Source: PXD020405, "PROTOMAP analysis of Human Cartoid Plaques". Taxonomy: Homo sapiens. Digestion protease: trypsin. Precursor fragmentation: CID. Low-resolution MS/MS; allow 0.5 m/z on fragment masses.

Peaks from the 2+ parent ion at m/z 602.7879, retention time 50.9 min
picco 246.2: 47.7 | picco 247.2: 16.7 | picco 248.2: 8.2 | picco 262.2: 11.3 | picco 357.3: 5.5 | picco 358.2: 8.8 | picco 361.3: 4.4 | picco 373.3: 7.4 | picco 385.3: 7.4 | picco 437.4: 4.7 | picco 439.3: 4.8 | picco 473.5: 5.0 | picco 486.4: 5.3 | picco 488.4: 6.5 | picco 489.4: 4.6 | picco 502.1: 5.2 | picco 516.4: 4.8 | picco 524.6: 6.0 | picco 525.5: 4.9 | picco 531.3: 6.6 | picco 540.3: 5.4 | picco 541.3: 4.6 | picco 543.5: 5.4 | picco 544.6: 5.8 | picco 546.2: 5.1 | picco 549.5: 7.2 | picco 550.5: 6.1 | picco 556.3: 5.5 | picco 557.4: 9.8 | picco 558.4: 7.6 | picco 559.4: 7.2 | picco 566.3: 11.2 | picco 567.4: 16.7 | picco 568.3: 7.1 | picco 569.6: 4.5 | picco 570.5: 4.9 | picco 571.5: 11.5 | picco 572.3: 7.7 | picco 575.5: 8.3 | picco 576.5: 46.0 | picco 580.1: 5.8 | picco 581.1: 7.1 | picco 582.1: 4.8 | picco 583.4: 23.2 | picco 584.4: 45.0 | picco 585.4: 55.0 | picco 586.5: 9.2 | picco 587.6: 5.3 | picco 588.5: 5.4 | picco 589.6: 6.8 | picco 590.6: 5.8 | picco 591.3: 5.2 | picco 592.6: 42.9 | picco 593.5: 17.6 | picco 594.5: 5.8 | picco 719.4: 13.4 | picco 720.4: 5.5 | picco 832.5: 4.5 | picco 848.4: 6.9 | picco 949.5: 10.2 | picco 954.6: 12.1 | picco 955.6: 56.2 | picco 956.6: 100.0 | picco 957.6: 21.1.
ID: VGVTEGC[+71.0371]DPTR
Estimated confidence: outside chance, 35%
Assignments: b4 at 357.3, y3 at 373.3, b5 at 486.4, y4 at 488.4, b6 at 543.5, y6 at 719.4, y6 M+1 at 720.4, b8 at 832.5, y7 at 848.4, y8 at 949.5